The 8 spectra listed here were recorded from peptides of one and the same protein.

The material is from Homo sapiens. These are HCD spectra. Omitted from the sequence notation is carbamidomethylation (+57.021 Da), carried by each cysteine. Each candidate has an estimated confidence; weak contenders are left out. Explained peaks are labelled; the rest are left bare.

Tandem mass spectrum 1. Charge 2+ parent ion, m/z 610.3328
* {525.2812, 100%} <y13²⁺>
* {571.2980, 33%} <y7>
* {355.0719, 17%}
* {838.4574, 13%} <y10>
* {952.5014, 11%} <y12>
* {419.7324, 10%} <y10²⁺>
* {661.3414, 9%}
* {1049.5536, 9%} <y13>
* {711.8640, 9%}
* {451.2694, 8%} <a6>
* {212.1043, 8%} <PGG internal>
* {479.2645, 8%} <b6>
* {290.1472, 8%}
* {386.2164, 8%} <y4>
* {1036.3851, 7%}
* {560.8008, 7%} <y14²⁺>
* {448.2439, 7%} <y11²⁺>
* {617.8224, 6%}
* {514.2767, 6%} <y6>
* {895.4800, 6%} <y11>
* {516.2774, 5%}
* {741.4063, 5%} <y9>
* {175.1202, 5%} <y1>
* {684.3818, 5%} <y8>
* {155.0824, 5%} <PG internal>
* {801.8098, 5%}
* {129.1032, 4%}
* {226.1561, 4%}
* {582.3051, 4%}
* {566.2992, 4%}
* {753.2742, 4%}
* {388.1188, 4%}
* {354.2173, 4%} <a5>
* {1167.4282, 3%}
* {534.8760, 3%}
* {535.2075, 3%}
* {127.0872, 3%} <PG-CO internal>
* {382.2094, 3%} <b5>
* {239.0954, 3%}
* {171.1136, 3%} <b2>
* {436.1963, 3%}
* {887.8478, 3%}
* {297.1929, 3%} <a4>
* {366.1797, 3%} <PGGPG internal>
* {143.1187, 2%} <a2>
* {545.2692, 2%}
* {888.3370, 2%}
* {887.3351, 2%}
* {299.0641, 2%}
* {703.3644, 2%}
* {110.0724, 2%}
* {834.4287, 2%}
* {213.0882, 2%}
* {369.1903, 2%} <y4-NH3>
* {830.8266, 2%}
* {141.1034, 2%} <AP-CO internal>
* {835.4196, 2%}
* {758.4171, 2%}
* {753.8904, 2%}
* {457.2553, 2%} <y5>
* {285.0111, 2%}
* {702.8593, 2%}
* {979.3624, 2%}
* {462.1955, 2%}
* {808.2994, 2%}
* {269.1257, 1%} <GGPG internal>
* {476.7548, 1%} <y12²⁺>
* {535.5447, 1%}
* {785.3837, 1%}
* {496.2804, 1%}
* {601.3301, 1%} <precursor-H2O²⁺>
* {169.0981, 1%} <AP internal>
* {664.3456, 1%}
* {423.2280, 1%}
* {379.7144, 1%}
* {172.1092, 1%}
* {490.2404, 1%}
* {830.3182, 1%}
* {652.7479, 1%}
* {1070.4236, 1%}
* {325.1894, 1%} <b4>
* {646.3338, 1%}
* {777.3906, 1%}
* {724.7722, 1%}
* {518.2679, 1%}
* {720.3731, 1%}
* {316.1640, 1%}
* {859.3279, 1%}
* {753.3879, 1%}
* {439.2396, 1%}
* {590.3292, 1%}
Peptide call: VAPGGPGLGGAPGGR [0.99]

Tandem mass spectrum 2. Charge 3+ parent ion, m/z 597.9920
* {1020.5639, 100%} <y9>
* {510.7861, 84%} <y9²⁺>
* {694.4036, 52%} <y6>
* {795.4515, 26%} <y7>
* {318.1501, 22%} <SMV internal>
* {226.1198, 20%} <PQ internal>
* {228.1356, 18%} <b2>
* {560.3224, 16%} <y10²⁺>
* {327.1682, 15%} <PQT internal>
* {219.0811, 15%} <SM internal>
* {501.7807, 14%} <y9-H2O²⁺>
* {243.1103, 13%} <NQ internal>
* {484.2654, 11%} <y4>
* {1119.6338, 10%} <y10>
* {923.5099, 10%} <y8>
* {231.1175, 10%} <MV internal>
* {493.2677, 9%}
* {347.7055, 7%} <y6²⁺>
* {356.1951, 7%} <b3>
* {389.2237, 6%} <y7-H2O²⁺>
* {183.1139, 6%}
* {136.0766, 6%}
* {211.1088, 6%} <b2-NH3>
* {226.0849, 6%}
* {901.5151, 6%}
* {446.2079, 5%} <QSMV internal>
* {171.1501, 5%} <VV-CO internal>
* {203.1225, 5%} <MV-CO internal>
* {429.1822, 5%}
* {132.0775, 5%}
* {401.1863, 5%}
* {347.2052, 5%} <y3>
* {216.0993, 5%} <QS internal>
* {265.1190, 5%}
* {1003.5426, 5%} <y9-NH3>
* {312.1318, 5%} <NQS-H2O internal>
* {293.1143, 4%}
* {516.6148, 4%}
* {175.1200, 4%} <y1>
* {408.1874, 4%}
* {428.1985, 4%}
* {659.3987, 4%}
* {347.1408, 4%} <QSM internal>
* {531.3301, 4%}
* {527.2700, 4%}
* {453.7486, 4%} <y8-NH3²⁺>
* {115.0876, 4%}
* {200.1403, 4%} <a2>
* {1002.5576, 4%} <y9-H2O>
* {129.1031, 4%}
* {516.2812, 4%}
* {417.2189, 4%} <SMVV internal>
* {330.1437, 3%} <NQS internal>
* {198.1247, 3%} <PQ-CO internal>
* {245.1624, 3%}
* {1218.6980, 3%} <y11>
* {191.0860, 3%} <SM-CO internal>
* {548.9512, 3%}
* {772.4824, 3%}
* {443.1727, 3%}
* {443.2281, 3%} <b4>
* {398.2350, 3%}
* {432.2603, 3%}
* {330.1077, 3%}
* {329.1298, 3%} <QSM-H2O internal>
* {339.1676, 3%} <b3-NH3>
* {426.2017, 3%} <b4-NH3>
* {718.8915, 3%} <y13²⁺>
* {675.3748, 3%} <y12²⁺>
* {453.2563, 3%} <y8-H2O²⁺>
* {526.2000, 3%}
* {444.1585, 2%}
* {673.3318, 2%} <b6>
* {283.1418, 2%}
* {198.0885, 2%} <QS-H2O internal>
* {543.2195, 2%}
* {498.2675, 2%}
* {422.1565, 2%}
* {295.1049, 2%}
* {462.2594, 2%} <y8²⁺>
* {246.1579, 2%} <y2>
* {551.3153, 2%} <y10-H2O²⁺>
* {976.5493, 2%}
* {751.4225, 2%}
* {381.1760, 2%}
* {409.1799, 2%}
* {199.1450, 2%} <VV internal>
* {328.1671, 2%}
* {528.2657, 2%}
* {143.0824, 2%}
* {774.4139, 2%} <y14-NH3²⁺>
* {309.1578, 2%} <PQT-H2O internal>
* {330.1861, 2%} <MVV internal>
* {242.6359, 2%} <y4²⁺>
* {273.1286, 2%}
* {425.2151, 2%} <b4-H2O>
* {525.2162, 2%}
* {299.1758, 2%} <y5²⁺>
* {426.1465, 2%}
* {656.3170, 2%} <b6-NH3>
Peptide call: INQSMVVPQTPLHTAR [0.99]

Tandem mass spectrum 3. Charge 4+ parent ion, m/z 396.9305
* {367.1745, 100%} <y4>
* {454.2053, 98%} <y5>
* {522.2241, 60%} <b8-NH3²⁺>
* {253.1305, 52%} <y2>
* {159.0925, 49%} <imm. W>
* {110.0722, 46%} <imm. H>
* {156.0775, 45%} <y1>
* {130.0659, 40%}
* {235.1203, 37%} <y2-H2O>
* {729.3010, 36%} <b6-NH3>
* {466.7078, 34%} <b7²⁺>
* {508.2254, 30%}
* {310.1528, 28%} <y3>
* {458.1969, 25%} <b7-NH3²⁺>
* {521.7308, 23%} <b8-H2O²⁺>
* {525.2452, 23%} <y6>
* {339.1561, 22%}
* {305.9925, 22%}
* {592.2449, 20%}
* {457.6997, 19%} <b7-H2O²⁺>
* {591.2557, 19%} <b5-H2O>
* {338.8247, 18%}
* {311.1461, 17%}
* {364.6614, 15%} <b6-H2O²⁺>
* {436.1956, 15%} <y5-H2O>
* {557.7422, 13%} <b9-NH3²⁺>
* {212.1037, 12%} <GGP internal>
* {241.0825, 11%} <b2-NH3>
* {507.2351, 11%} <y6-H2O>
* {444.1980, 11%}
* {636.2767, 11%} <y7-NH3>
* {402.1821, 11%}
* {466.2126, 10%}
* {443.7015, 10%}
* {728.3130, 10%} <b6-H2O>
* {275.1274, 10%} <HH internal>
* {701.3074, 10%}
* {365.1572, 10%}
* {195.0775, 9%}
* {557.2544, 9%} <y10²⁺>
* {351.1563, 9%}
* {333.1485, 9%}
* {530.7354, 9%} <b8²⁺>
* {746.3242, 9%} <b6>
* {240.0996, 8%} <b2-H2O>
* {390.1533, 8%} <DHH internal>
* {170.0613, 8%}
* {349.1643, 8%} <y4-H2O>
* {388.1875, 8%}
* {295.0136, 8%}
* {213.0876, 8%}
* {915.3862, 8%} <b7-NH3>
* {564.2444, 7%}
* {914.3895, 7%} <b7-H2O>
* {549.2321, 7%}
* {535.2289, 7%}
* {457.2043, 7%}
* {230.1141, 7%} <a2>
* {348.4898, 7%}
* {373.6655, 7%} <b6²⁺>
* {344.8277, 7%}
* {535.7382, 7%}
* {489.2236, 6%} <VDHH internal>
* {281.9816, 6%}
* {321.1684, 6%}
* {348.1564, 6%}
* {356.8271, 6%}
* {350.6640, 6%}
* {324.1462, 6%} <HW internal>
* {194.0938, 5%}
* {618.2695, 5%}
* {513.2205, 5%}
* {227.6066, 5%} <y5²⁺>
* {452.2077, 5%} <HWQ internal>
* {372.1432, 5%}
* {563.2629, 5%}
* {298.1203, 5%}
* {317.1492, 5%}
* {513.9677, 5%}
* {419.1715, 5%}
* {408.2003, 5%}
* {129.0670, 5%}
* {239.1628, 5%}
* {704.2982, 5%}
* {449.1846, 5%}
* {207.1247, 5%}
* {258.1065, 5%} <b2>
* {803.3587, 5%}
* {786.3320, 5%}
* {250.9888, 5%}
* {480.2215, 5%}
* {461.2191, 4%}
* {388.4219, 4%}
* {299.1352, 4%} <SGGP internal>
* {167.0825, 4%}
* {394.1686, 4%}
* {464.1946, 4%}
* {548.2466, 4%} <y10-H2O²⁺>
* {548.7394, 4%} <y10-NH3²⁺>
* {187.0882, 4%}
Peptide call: QEVDHHWQASGGPH [0.99]

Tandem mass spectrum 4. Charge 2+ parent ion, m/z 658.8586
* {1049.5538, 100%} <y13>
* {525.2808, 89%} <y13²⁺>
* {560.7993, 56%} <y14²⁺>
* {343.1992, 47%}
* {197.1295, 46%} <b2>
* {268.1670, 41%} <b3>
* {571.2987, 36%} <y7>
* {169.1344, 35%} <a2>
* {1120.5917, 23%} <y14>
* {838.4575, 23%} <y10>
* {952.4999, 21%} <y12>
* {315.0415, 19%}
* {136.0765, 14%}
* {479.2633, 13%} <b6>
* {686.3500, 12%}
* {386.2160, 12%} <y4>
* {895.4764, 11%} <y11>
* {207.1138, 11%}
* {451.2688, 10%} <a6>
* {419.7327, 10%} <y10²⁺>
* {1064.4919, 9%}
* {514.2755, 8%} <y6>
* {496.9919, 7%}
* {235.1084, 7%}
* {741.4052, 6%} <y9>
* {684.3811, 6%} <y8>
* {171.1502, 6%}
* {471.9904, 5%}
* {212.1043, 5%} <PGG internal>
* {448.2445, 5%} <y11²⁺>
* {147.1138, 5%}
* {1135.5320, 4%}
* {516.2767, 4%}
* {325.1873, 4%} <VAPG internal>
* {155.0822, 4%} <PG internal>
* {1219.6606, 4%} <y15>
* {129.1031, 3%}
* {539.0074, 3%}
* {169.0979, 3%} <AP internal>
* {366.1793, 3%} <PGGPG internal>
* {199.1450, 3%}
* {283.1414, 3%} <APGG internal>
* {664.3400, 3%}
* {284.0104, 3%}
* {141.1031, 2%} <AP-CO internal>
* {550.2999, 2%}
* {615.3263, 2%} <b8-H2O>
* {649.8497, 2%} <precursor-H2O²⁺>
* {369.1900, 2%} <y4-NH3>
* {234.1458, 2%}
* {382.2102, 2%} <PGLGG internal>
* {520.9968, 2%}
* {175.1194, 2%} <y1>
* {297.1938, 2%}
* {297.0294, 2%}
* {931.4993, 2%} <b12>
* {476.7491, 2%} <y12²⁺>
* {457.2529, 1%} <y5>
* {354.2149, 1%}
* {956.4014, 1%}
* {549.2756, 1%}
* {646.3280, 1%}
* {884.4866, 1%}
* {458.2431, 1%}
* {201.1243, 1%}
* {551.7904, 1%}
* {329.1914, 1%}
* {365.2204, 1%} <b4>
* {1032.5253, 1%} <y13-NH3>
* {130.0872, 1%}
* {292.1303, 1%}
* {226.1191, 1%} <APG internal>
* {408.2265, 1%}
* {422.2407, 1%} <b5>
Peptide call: PVAPGGPGLGGAPGGR [0.99]

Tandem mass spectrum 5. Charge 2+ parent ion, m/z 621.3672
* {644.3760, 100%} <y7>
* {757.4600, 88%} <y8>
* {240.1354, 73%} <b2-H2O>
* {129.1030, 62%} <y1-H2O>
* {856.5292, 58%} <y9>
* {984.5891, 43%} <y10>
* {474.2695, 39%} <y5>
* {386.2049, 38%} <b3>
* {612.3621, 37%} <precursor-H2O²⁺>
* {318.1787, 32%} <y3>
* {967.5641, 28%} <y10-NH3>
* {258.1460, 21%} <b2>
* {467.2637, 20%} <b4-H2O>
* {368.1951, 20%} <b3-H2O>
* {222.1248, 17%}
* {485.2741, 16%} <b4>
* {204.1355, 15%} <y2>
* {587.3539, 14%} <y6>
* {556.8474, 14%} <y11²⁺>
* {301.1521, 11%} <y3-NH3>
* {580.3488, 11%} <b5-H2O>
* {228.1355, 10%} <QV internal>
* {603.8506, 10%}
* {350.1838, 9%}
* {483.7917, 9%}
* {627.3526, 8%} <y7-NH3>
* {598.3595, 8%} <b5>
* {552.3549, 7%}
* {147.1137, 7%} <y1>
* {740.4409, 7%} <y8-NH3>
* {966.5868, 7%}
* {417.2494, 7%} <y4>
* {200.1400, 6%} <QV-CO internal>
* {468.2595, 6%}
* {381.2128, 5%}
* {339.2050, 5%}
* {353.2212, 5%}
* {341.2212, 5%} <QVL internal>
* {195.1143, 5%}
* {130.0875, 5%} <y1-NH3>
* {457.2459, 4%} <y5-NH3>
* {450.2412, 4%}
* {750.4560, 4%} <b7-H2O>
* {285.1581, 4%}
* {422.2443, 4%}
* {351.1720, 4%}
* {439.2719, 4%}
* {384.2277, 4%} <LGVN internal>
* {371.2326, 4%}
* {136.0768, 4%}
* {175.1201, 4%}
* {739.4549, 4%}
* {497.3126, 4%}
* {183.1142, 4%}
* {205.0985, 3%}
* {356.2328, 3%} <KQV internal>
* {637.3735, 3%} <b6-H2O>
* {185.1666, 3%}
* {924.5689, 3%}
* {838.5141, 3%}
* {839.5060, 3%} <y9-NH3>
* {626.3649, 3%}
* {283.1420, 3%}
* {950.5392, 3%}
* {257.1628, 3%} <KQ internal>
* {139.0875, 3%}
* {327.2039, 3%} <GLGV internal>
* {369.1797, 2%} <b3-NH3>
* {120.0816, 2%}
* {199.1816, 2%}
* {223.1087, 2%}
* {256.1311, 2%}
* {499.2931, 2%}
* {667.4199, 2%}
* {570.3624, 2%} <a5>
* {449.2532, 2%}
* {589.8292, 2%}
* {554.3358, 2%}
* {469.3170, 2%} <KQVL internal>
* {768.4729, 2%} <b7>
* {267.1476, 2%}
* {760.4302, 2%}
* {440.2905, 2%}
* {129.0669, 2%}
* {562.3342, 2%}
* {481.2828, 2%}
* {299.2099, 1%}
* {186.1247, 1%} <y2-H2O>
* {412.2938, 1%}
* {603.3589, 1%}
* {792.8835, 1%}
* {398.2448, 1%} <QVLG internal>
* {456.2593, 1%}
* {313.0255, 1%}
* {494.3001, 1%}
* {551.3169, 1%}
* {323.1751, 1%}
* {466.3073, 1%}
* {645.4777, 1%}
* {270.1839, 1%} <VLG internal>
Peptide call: (+42.01)-SKQVLGLGVNGK [0.99]

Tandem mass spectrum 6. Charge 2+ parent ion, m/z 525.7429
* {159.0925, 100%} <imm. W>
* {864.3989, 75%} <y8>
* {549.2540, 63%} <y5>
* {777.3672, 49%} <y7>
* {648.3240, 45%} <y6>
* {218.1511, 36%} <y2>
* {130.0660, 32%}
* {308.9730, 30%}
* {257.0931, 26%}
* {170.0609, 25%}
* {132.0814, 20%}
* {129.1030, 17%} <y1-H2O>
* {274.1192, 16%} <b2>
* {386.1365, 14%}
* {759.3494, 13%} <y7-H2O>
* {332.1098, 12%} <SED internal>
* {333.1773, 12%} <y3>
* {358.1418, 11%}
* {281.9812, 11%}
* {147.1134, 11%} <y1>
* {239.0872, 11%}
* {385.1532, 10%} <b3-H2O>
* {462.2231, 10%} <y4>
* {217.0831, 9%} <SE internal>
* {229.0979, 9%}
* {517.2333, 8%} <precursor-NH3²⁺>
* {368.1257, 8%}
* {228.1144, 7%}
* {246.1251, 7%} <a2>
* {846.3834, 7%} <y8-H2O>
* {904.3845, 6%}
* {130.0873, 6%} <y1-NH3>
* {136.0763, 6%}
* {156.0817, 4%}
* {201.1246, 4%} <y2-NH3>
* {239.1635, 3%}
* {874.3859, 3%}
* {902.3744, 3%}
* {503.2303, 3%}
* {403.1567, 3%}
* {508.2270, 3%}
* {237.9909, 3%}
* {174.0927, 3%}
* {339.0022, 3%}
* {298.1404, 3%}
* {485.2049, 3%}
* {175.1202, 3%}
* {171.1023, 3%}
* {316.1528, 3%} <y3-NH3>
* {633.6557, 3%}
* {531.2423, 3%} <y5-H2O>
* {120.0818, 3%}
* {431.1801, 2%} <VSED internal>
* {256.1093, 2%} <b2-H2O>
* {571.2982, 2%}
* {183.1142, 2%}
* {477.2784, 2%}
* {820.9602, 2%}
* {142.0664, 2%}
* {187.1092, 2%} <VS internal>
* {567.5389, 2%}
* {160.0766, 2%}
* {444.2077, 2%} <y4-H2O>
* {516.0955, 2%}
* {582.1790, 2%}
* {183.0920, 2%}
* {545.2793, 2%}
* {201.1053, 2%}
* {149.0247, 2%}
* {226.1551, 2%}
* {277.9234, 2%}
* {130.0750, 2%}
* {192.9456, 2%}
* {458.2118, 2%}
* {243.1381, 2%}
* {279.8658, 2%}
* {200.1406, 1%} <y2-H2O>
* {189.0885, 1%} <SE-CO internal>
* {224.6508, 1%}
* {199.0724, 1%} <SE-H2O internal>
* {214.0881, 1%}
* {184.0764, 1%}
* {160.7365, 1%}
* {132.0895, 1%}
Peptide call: WSEVSEDAK [0.99]

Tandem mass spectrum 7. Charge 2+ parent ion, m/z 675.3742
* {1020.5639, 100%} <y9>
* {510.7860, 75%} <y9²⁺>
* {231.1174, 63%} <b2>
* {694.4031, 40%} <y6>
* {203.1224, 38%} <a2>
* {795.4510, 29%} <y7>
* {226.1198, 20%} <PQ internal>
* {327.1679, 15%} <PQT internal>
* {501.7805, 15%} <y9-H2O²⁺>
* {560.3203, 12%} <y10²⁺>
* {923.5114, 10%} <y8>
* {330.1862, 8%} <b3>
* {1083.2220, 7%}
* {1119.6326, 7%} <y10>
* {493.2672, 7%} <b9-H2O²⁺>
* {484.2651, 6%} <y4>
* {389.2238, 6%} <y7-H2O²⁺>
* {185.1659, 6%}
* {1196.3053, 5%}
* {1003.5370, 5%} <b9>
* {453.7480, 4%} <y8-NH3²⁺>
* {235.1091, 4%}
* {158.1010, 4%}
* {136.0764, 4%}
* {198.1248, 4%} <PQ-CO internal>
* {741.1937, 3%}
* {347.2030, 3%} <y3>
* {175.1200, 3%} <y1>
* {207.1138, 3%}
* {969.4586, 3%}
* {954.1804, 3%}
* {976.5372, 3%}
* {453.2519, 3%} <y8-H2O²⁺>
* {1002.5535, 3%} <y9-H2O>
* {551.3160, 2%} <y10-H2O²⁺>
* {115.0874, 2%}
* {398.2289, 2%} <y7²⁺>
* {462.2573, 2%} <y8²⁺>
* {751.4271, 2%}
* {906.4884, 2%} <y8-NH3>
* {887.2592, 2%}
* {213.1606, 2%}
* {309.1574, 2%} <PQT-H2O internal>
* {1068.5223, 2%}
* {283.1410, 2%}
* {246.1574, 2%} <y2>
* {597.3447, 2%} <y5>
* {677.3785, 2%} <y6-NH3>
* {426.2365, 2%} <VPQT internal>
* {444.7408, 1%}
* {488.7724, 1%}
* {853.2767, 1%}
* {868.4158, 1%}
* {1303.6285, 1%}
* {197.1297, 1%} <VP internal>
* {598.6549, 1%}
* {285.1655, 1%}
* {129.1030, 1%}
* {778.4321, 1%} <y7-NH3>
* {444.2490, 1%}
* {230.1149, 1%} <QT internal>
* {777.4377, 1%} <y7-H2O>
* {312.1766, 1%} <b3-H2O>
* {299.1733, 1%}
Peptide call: MVVPQTPLHTAR [0.99]

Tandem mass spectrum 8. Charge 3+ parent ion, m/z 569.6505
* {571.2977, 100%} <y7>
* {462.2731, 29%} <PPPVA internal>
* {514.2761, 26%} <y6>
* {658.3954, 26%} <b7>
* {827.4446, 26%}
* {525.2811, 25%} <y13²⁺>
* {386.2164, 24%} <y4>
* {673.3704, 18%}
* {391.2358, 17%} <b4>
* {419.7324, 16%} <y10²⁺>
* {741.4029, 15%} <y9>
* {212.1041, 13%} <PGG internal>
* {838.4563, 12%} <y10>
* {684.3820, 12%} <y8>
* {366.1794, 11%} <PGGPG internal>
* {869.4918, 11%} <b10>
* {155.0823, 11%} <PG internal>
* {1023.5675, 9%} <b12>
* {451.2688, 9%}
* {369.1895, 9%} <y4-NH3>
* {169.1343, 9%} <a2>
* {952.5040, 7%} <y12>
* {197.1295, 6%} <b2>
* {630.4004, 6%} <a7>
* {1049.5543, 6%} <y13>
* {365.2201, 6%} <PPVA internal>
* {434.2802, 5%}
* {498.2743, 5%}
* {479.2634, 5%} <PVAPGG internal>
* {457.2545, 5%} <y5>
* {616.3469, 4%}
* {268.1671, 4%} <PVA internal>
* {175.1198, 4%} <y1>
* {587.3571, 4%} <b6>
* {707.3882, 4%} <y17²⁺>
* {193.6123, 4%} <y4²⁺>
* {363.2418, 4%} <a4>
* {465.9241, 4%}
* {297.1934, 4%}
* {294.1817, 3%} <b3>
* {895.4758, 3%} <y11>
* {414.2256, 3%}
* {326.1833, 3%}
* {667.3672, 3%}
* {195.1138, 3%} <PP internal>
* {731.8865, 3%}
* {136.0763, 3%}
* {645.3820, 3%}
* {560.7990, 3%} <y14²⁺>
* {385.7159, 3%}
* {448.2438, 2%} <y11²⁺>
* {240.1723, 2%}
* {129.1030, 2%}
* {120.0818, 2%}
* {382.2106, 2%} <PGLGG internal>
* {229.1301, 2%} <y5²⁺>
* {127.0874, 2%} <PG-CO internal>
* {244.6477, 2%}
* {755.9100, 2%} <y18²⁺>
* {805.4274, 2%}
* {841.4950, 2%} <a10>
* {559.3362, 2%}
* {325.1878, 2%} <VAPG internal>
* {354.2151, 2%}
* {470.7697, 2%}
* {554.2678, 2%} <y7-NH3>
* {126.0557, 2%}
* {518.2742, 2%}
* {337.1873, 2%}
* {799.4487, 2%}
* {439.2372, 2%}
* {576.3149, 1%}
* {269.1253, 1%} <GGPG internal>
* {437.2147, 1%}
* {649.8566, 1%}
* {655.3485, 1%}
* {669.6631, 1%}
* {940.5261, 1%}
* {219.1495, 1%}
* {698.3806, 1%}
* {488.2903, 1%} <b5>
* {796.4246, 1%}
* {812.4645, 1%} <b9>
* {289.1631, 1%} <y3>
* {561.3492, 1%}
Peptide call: PVPPPVAPGGPGLGGAPGGR [0.99]

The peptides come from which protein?
MAP kinase-activated protein kinase 3 (MAPKAPK3, Q16644).

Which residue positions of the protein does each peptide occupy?
PVPPPVAPGGPGLGGAPGGR (12-31), PVAPGGPGLGGAPGGR (16-31), VAPGGPGLGGAPGGR (17-31), SKQVLGLGVNGK (46-57), QEVDHHWQASGGPH (83-96), WSEVSEDAK (270-278), INQSMVVPQTPLHTAR (304-319), MVVPQTPLHTAR (308-319).

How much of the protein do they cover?
71 of the 382 residues, or 19%.